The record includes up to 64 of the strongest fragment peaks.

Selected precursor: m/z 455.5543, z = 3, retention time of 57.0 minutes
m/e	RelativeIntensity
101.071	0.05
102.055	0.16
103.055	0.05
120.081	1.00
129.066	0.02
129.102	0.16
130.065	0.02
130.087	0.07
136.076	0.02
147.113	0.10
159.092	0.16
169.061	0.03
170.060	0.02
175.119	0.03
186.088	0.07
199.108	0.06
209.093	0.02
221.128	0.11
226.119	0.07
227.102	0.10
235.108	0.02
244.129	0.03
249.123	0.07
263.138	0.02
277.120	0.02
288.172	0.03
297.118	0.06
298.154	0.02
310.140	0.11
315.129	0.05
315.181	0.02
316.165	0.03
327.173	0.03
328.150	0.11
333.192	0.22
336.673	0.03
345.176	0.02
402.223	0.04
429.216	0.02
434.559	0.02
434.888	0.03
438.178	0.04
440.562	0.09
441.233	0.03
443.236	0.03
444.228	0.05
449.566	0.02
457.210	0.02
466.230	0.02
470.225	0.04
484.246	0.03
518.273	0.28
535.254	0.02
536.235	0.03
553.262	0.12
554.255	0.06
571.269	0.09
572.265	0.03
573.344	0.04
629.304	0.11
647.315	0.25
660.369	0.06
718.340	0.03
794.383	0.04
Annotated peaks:
m/z 147.113: y(1) +K
m/z 333.192: y(2) +W
m/z 518.273: y(4) +GQ
m/z 647.315: y(5) +E
m/z 794.383: y(6) +F
m/z 244.129: b(2) +DK
m/z 470.225: b(4) +PE
m/z 571.269: b(5) +T
m/z 718.340: b(6) +F
m/z 129.102: y(1)-H2O
m/z 130.087: y(1)-NH3
m/z 315.181: y(2)-H2O
m/z 316.165: y(2)-NH3
m/z 444.228: y(3)-NH3
m/z 629.304: y(5)-H2O
m/z 226.119: b(2)-H2O
m/z 227.102: b(2)-NH3
m/z 553.262: b(5)-H2O
m/z 186.088: int. GQ
m/z 221.128: int. TF-CO
m/z 249.123: int. TF
m/z 277.120: int. FE
m/z 297.118: int. EGQ-H2O
m/z 310.140: int. PET-H2O
m/z 315.129: int. EGQ
m/z 328.150: int. PET
m/z 101.071: imm. Q
m/z 102.055: imm. E
m/z 120.081: imm. F
m/z 159.092: imm. W
Proposed peptides:
  DKPETFEGQWK	firm
Modifications: none; Elemental formula: C62H89N15O20; Mass error: +0.2 ppm; Bonds covered: 7 of 10; Neutral mass: 1363.641 Da; Order not shown by the fragments: D1-K2, P3-E4, G8-Q9

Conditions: The sample comes from Mus musculus. Sample conditions: strain: 4T1; tumor type: breast cancer; extract: membrane-enriched fraction. Digest: trypsin. Fragmentation was carried out by HCD, with Q Exactive as the instrument.